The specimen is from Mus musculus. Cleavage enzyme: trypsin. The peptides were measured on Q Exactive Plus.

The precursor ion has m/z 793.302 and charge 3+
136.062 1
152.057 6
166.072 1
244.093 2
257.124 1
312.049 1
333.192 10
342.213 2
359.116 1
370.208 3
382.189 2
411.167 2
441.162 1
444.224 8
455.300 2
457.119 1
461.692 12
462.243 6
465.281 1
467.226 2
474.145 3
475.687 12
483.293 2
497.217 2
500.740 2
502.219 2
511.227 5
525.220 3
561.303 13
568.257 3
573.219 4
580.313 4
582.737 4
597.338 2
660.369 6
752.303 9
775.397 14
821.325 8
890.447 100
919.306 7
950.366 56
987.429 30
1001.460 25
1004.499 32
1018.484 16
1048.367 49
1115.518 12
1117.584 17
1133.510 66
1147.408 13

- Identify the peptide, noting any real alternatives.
  LMHDAS(+79.97)DS(+79.97)EVDQDDVVEWK
Est. probability: 99%

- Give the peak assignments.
    333.192 y2 +WK
  561.303 y4 +VE
  660.369 y5 +V
  775.397 y6 +D
  1018.484 y8 +QD
  1133.510 y9 +D
  382.189 b3 +LMH
  497.217 b4 +D
  568.257 b5 +A
  444.224 y3-H2O
  1001.460 y8-NH3
  500.740 y8-H2O++
  752.303 b7-H3PO4
  919.306 b8-H3PO4
  1147.408 b10-H3PO4
  359.116 internal DQD
  474.145 internal DQDD

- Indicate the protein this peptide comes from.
  Activity-dependent neuroprotector homeobox protein (Adnp, Q9Z103), residues 954 to 972.